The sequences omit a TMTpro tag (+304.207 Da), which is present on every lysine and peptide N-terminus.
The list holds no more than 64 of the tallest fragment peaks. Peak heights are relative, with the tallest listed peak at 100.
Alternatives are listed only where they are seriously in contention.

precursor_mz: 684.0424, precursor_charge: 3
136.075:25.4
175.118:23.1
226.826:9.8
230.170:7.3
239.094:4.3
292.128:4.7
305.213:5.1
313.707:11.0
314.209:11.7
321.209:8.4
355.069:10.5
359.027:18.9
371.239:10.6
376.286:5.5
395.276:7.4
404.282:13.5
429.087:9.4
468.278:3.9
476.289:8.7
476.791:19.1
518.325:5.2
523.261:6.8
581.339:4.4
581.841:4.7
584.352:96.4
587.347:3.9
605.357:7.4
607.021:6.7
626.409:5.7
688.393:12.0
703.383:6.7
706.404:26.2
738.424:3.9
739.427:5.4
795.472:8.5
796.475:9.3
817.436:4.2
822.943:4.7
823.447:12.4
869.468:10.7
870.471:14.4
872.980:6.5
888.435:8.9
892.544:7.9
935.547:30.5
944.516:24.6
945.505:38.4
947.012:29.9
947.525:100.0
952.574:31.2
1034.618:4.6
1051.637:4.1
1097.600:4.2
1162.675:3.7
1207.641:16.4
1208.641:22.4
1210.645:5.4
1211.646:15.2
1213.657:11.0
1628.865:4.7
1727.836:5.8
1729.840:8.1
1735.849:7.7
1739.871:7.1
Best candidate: FYKDENVELER (90%)
Chemical formula: C80[13C]14H146N18[15N]4O28
Theoretical neutral mass: 2049.1028 Da
Error: +1.3 ppm
Matched intensity: 10%
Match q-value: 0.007
Observed mass: 2049.105 Da
Order not fixed by the main ion series: F1-D4, E5-N6, V7-E8, L9-E10
Explained peaks: Y immonium = 136.075, y(1) = 175.118, y(7) = 888.435, b(6)++ = 703.383, tag ion = 305.213, b(4)++ = 581.841, b(8)++ = 817.436, a(2) = 587.347, b(4) = 1162.675
Probable second peptide in the scan: VGGSTYQVPVEVRPVR [z=3] - y(3) = 371.239, b(3) = 518.325, b(4) = 605.357, y(5) = 626.409, b(5) = 706.404, b(6) = 869.468

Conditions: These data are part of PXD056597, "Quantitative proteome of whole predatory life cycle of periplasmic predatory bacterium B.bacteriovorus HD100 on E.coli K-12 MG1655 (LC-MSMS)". The sample comes from Bdellovibrio bacteriovorus HD100. The digest was prepared with trypsin. Instrument for these spectra: Orbitrap Fusion Lumos.